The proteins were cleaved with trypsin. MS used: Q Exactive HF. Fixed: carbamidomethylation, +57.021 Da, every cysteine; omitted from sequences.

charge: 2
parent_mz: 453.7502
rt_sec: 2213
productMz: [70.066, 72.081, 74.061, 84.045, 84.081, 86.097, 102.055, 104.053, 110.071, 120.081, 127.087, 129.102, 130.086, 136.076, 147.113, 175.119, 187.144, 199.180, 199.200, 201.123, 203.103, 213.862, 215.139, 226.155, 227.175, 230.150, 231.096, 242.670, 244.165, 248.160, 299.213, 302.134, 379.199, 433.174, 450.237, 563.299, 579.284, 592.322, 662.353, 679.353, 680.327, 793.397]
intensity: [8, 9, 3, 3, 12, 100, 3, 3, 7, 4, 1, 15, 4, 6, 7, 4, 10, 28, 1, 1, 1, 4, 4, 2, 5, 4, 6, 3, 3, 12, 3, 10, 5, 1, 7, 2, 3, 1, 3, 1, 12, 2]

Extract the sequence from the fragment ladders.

The precursor's neutral mass is 905.486 Da, given m/z 453.7502 and charge 2+.

Series: y; read from: C-terminus; start: water plus a proton (19.018):
y1 147.113: +128.095 = K
y2 248.160: +101.047 = T
y3 379.199: +131.039 = M
y4 450.237: +71.038 = A
y5 579.284: +129.047 = E
y6 680.327: +101.043 = T
The last y ion falls 226.17 short of MH+, which corresponds to a mass that would fit L/I + L/I

Combined: <gap 226.17>TEAMTK. These steps give only the mass of each gap.

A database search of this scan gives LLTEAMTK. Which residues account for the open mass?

- LL: calculated 226.168, observed 226.17
Calculated mass 905.489 Da; observed 905.486 Da.

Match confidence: very strong
Fragment matches: 147.113 -> y1 | 248.160 -> y2 | 379.199 -> y3 | 450.237 -> y4 | 579.284 -> y5 | 680.327 -> y6 | 227.175 -> b2 | 129.102 -> y1-H2O | 130.086 -> y1-NH3 | 230.150 -> y2-H2O | 199.180 -> a2 | 187.144 -> int(LT-CO) | 203.103 -> int(TE-CO) | 215.139 -> int(LT) | 231.096 -> int(TE) | 302.134 -> int(TEA) | 433.174 -> int(TEAM) | 74.061 -> Imm-T | 84.045 -> Imm-E-H2O | 84.081 -> Imm-K-NH3 | 86.097 -> Imm-L/I | 102.055 -> Imm-E | 104.053 -> Imm-M